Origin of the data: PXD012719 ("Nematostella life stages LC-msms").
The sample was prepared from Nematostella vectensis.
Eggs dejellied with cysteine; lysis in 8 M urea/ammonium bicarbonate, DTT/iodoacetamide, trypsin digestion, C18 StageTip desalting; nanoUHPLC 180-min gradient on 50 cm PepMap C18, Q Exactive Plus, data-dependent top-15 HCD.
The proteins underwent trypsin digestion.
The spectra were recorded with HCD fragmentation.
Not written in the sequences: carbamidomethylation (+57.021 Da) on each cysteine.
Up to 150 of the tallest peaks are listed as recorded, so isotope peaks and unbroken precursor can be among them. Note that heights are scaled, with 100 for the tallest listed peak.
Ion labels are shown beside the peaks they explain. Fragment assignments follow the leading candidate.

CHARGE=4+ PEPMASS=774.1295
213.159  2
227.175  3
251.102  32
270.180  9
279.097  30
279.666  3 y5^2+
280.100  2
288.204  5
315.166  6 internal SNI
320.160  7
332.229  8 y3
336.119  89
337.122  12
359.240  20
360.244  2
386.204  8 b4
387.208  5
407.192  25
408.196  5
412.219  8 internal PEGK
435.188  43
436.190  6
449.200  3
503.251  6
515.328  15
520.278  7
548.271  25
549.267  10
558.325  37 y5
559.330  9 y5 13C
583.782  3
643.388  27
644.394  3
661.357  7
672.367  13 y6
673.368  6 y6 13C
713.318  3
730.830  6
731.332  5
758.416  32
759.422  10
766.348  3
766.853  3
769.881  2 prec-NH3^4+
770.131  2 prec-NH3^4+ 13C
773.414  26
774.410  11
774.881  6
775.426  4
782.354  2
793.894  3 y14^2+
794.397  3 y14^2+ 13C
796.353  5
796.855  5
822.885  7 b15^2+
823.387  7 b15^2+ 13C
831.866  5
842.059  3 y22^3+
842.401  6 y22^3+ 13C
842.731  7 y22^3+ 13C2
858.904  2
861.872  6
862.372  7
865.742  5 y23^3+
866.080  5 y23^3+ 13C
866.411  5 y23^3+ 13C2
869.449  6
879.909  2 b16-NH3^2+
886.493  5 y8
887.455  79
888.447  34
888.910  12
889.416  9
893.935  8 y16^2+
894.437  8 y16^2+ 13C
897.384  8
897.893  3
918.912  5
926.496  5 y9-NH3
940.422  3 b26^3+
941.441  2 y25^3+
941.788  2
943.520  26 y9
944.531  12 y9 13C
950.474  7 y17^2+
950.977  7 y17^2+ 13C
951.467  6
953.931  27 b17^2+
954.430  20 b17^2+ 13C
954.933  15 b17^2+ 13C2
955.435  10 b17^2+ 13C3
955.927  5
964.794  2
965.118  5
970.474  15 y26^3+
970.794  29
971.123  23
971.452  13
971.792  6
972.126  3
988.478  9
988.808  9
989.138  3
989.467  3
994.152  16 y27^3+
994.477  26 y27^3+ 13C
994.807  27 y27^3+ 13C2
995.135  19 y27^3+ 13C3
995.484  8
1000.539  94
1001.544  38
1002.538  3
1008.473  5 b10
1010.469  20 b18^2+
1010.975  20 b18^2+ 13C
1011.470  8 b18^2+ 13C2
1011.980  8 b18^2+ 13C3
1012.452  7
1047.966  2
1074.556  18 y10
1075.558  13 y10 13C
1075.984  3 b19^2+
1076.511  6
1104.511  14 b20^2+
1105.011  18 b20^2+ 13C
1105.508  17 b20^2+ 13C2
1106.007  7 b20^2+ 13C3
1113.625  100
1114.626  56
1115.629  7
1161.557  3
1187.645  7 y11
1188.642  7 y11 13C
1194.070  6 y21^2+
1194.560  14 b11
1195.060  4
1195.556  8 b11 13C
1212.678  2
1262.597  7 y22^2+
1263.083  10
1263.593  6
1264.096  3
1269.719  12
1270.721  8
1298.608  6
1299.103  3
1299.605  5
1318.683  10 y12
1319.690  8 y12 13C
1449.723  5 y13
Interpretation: IASNIAHDEGWLAEHMMIMGLTNPEGKK (99%)
Modified residues: none
Molecular formula: C134H213N37O41S3
Error: +0.2 ppm
Cleavages seen: 21 of 27
Measured neutral mass: 3092.489 Da
Residues the ladder does not order: D8-G10, A13-E14, L21-T22, P24-E25